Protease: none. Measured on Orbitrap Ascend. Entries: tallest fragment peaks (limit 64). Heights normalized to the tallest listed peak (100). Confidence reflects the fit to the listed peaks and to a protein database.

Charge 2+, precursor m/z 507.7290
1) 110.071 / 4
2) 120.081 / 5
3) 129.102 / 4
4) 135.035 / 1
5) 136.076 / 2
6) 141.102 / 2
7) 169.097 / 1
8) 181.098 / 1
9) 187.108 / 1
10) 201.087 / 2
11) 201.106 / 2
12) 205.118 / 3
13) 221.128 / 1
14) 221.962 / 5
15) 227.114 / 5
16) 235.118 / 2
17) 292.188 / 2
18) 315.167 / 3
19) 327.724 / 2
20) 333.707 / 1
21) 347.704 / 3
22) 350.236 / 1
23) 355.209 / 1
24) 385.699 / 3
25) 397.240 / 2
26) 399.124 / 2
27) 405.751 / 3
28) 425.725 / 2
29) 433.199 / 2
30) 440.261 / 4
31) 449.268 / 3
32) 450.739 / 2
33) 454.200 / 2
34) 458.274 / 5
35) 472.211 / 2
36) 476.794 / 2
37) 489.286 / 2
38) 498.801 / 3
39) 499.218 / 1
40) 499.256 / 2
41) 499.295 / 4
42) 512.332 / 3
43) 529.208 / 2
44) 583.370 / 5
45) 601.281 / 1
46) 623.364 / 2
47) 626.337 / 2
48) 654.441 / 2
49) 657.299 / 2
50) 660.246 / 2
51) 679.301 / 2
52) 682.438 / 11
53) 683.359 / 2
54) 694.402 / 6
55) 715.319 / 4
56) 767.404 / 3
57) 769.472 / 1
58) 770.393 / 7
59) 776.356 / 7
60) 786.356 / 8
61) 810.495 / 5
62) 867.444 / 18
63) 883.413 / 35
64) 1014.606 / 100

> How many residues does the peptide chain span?
9 residues long.

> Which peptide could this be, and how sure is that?
MPANMDKHA (prob. 0.99)

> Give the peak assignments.
110.071 = imm H, 201.106 = a2, 227.114 = y2, 355.209 = y3, 433.199 = y8-H2O++, 454.200 = b8-H2O++, 499.218 = prec-NH3++, 529.208 = int(PANMD), 601.281 = y5, 657.299 = int(PANMDK), 660.246 = b6, 715.319 = y6, 786.356 = y7, 883.413 = y8
Likely also present: LRNKAVQSV (2+), giving 205.118 = y2, 512.332 = b4, 583.370 = b5, 682.438 = b6, 810.495 = b7